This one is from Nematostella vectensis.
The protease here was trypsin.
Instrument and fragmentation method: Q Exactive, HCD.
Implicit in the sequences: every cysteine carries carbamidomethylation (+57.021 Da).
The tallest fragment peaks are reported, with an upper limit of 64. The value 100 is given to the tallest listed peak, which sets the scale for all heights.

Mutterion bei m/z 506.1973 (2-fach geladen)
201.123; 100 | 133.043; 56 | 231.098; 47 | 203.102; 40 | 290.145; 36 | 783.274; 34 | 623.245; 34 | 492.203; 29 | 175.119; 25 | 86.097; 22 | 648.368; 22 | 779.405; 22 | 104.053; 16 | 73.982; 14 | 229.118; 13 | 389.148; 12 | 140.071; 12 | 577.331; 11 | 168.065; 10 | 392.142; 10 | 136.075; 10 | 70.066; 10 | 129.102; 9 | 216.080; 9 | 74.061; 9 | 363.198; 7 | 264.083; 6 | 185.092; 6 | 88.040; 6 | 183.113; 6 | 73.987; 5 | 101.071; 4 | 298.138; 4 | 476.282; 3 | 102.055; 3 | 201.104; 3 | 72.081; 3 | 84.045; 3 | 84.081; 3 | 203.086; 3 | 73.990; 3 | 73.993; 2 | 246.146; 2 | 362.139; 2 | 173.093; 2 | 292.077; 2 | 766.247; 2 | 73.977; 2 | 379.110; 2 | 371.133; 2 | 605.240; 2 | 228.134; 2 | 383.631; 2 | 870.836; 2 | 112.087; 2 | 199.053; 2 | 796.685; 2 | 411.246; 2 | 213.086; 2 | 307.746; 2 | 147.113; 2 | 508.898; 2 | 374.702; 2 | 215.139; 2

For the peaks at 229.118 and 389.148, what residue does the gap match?
The gap comes to 160.030. The residue that fits is cysteine (C) with carbamidomethylation, residue mass 160.031.

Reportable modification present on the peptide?
No, there is none to report.

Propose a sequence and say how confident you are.
* DLCMSDDR: 99%

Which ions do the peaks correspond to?
86.097 -> immonium L/I, 88.040 -> a1, 104.053 -> immonium M, 112.087 -> immonium R-17, 133.043 -> immonium C(cam), 175.119 -> y1, 201.123 -> a2, 229.118 -> b2, 264.083 -> int. CM-28, 290.145 -> y2, 292.077 -> int. CM, 379.110 -> int. CMS, 383.631 -> y6-17^2+, 389.148 -> b3, 392.142 -> y6^2+, 492.203 -> y4, 605.240 -> y5-18, 623.245 -> y5, 766.247 -> y6-17, 783.274 -> y6